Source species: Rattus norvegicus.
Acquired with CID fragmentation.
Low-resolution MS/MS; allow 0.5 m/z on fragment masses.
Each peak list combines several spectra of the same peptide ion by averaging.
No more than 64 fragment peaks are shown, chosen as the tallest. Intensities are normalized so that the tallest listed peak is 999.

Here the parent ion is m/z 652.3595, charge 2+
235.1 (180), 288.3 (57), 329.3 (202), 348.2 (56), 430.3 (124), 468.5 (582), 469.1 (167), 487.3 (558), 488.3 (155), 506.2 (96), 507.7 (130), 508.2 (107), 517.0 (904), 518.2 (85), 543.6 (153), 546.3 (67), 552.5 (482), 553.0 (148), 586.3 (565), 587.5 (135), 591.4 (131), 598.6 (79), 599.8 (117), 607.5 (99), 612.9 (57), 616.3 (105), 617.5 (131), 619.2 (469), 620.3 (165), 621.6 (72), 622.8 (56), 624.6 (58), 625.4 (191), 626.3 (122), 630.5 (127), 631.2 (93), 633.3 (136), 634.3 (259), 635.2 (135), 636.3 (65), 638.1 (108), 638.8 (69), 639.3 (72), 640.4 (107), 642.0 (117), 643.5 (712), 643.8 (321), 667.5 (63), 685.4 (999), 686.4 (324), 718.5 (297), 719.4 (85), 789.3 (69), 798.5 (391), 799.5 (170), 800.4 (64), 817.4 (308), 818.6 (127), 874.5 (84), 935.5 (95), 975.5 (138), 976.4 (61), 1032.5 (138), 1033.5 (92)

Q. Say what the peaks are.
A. 329.3 y3, 430.3 y4, 468.5 y9(2+), 487.3 y5, 506.2 b5, 517.0 y10(2+), 552.5 y11(2+), 586.3 y6, 619.2 b6, 620.3 b6 isotope, 643.5 precursor-18(2+), 667.5 y7-18, 685.4 y7, 686.4 y7 isotope, 718.5 b7, 719.4 b7 isotope, 798.5 y8, 799.5 y8 isotope, 817.4 b8, 818.6 b8 isotope, 874.5 b9, 935.5 y9, 975.5 b10, 976.4 b10 isotope, 1032.5 y10, 1033.5 y10 isotope

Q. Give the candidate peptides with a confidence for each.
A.
1. AEAPHIVVGTPGR (prob. 0.99)

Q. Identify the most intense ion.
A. Assignment for m/z 685.4: y7, i.e. the last 7 residues (VVGTPGR), charge 1+.

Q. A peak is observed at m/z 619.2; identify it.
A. At m/z 619.2 the ion is b6, which denotes the first 6 residues (AEAPHI), charge 1+.